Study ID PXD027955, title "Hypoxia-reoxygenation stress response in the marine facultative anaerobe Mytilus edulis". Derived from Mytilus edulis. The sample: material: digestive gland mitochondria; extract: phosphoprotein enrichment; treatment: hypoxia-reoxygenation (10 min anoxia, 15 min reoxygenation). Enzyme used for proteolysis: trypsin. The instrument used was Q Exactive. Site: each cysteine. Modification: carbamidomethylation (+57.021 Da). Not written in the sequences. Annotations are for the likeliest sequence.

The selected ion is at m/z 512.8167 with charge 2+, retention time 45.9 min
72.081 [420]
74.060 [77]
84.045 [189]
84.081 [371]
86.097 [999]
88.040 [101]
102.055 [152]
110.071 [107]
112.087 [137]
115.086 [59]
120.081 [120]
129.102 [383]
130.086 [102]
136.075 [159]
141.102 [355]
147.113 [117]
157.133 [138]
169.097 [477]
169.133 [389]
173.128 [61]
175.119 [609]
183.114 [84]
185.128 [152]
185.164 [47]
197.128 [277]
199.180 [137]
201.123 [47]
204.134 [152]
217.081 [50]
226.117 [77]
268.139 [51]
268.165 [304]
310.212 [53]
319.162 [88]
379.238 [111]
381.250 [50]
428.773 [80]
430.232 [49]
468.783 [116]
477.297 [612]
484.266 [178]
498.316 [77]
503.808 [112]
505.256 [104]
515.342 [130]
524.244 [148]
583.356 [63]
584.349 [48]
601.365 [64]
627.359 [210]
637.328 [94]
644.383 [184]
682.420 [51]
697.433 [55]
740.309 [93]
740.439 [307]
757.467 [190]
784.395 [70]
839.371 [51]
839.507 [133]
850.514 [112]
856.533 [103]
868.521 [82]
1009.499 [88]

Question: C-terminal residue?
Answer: Arginine, symbol R.

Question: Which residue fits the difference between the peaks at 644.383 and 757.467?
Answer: Peak-to-peak difference 113.084; matches leucine or isoleucine (L/I), residue mass 113.084.

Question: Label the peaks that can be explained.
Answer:
- y1 +R, 175.119
- y4 +ALR, 515.342
- y5 +E, 644.383
- y6 +I, 757.467
- y6++, 379.238
- y7 +V, 856.533
- y7++, 428.773
- y8++ +P, 477.297
- b2 +AP, 169.097
- b3 +V, 268.165
- b4 +I, 381.250
- b8, 850.514
- y4-NH3, 498.316
- y5-NH3, 627.359
- y6-NH3, 740.439
- y7-NH3, 839.507
- y8-NH3++, 468.783
- a2, 141.102
- precursor-H2O++, 503.808
- AL-CO internal, 157.133
- PV-CO internal, 169.133
- AL internal, 185.128
- PV internal, 197.128
- PVI internal, 310.212
- immonium V, 72.081
- immonium E-H2O, 84.045
- immonium L/I, 86.097
- immonium E, 102.055
- immonium R-NH3, 112.087

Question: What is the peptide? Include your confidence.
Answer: {"APVIEALRR": "confident"}

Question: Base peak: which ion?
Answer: The peak at m/z 86.097 is immonium L/I: the immonium ion of leucine or isoleucine.